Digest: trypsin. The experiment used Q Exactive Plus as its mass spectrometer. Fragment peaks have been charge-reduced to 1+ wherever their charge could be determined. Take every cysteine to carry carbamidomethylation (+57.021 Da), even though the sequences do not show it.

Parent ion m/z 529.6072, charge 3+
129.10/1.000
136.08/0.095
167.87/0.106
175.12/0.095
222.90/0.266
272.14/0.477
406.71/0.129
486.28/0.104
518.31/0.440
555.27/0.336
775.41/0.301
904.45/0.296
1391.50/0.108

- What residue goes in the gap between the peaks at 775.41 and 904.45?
  The spacing of 129.04 matches glutamate (E), whose residue mass is 129.04.

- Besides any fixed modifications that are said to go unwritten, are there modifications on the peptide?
  No, nothing to report.

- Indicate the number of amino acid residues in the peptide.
  Peptide length = 13 residues.

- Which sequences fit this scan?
  RDPWKEGEAPFVR 0.99

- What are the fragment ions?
  y1	175.12
y4	518.31
y7	775.41
y8	904.45
b2	272.14
b4	555.27
b6(2+)	406.71

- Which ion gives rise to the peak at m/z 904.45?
  Identity of m/z 904.45: y8 - the last 8 residues (EGEAPFVR), charge 1+.

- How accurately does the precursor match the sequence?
  The m/z should be 529.6073 in theory, so the error is -0.2 ppm.